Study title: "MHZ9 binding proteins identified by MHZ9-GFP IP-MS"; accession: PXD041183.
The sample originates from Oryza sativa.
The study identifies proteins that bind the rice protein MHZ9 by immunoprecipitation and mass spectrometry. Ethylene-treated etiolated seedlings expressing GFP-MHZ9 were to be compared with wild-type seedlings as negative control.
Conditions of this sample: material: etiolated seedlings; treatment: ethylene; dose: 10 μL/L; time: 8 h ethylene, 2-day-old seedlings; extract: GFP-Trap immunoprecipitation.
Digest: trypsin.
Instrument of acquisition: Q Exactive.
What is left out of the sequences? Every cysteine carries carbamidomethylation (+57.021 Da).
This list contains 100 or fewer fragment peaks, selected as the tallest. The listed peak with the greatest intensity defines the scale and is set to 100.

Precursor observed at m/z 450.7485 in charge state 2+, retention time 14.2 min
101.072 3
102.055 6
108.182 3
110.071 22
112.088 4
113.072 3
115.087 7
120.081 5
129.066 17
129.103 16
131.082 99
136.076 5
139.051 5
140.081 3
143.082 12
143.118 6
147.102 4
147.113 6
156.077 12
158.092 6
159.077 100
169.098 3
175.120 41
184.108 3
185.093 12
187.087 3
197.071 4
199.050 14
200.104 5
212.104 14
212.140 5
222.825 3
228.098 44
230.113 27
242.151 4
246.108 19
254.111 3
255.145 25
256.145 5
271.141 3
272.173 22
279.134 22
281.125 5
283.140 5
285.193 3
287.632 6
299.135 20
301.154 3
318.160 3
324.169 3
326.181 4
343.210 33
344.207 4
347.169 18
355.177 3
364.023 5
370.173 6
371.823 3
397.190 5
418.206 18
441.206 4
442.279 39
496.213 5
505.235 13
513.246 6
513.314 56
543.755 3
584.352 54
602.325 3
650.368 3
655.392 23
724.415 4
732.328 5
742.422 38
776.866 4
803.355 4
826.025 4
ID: SASAAAVAPR
Probability correct: 0.99
Modified residues: none
Elemental formula: C37H65N13O13
Calculated monoisotopic mass: 899.4825 Da
Cleavages seen: 8 of 9
Precursor neutral mass: 899.482 Da
Specificity: one end was not made by the enzyme
Peak identities:
112.088 immonium R-NH3
115.087 AA-CO internal
131.082 a2
143.082 AA internal
158.092 y1-NH3
159.077 b2
169.098 AP internal
175.120 y1
212.104 ASA-H2O internal
228.098 b3-H2O
230.113 ASA internal
242.151 AAV internal
246.108 b3
255.145 y2-NH3
272.173 y2
299.135 b4-H2O
301.154 ASAA internal
326.181 y3-NH3
343.210 y3
370.173 b5-H2O
441.206 b6-H2O
442.279 y4
513.314 y5
584.352 y6
655.392 y7
724.415 y8-H2O
742.422 y8